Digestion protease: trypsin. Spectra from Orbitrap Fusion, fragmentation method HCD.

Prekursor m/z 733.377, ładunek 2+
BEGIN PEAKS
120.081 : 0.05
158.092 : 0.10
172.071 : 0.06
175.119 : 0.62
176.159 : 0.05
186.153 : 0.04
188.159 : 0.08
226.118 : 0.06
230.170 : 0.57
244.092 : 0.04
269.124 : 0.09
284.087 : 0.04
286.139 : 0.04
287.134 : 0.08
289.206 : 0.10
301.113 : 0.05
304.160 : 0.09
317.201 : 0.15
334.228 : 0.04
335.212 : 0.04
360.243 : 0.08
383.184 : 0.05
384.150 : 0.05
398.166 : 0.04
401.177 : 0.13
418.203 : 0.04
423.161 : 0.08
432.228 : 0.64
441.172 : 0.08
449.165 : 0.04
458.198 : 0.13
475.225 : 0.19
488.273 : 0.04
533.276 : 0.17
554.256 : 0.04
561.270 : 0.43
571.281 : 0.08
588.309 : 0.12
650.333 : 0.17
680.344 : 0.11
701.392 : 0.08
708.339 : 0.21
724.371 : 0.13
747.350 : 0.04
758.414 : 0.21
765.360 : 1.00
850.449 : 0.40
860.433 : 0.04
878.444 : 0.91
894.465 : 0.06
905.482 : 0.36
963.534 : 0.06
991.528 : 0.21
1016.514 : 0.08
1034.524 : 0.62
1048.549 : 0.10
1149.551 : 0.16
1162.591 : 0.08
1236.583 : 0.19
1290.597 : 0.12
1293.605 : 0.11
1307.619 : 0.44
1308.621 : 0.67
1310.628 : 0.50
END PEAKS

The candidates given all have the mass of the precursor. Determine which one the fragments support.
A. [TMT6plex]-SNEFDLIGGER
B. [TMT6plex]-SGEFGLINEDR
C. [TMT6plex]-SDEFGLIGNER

It's C: [TMT6plex]-SDEFGLIGNER. b and y ions matched in the spectrum: 7 for A, 4 for B and 19 for C.

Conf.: 0.99
Assigned peaks:
Imm-F: 120.081
y1-NH3+: 158.092
internal GN: 172.071
y1+: 175.119
tag ion: 230.170
internal NE: 244.092
y2-NH3+: 287.134
a1+: 289.206
internal GNE: 301.113
y2+: 304.160
b1+: 317.201
y3-NH3+: 401.177
y3+: 418.203
b2+: 432.228
internal DEFG: 449.165
y4-NH3+: 458.198
y4+: 475.225
a3+: 533.276
b3+: 561.270
y5-NH3+: 571.281
y5+: 588.309
a4+: 680.344
y6+: 701.392
b4+: 708.339
prec-H2O++: 724.371
b5-H2O+: 747.350
y7+: 758.414
b5+: 765.360
a6+: 850.449
b6-H2O+: 860.433
b6+: 878.444
y8+: 905.482
a7+: 963.534
b7+: 991.528
y9-H2O+: 1016.514
y9+: 1034.524
b8+: 1048.549
y10+: 1149.551
b9+: 1162.591